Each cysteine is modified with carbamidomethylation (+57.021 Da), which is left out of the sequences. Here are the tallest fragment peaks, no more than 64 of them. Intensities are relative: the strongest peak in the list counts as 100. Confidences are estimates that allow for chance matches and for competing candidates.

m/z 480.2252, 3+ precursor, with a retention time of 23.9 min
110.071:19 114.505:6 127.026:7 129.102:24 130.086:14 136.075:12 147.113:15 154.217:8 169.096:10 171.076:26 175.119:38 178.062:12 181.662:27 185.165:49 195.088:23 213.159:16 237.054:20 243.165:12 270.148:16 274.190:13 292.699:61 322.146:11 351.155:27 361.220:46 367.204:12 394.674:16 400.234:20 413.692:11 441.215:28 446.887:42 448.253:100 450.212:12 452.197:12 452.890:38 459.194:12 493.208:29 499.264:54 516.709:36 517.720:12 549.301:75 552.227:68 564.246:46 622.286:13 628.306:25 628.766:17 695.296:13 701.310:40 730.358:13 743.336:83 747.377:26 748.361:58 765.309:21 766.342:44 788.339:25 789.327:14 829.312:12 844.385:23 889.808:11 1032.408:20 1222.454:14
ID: LRNDEDM[+15.9949]TSSVR (high, 99%)
Monoisotopic mass: 1437.6518 Da | Error: +1.4 ppm | Cleavages seen: 8 of 11 | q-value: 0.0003 | Protein's organism: Mycobacterium tuberculosis | Measured neutral mass: 1437.654 Da
Annotated peaks:
110.071 19 unassigned
114.505 6 unassigned
127.026 7 unassigned
129.102 24 unassigned
130.086 14 unassigned
136.075 12 unassigned
147.113 15 unassigned
154.217 8 unassigned
169.096 10 unassigned
171.076 26 unassigned
175.119 38 y(1)
178.062 12 unassigned
181.662 27 unassigned
185.165 49 unassigned
195.088 23 unassigned
213.159 16 unassigned
237.054 20 unassigned
243.165 12 unassigned
270.148 16 unassigned
274.190 13 y(2)
292.699 61 unassigned
322.146 11 unassigned
351.155 27 unassigned
361.220 46 y(3)
367.204 12 unassigned
394.674 16 unassigned
400.234 20 unassigned
413.692 11 unassigned
441.215 28 unassigned
446.887 42 unassigned
448.253 100 y(4)
450.212 12 unassigned
452.197 12 unassigned
452.890 38 unassigned
459.194 12 unassigned
493.208 29 unassigned
499.264 54 b(4)
516.709 36 unassigned
517.720 12 unassigned
549.301 75 y(5)
552.227 68 unassigned
564.246 46 unassigned
622.286 13 unassigned
628.306 25 b(5)
628.766 17 unassigned
695.296 13 unassigned
701.310 40 unassigned
730.358 13 unassigned
743.336 83 b(6)
747.377 26 unassigned
748.361 58 unassigned
765.309 21 unassigned
766.342 44 unassigned
788.339 25 unassigned
789.327 14 unassigned
829.312 12 unassigned
844.385 23 unassigned
889.808 11 unassigned
1032.408 20 unassigned
1222.454 14 unassigned

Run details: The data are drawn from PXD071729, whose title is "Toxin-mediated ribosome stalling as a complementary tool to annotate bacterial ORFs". The sample was sourced from Mycobacterium tuberculosis H37Rv. The proteins had been digested by trypsin. MS instrument: Orbitrap Eclipse.